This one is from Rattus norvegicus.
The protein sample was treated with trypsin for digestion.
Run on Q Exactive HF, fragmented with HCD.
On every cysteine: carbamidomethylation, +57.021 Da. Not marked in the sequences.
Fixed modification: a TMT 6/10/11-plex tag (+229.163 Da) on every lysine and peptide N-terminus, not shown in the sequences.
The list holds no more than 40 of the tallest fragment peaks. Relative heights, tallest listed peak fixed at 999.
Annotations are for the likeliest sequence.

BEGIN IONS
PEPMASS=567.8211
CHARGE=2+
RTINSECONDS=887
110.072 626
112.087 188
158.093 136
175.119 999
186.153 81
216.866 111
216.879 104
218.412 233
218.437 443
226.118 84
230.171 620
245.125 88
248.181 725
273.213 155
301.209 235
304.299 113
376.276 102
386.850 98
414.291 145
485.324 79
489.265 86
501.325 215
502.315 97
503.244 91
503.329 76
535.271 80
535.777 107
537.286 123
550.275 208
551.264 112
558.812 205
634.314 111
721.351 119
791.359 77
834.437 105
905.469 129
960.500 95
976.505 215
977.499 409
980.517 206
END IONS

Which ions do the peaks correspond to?
175.119 y1 +R, 634.314 y6, 721.351 y7 +S, 834.437 y8 +L, 301.209 b1 +A, 414.291 b2 +L, 501.325 b3 +S, 158.093 y1-17, 245.125 y2-17, 273.213 a1, 558.812 precursor-18(2+), 112.087 imm(R-17), 230.171 whole tag

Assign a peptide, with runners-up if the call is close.
ALSPTSSSR
Confidence: strong, 95%
Alternatives: none

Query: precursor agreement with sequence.
Error in ppm: +2.9 (calculated m/z 567.8194).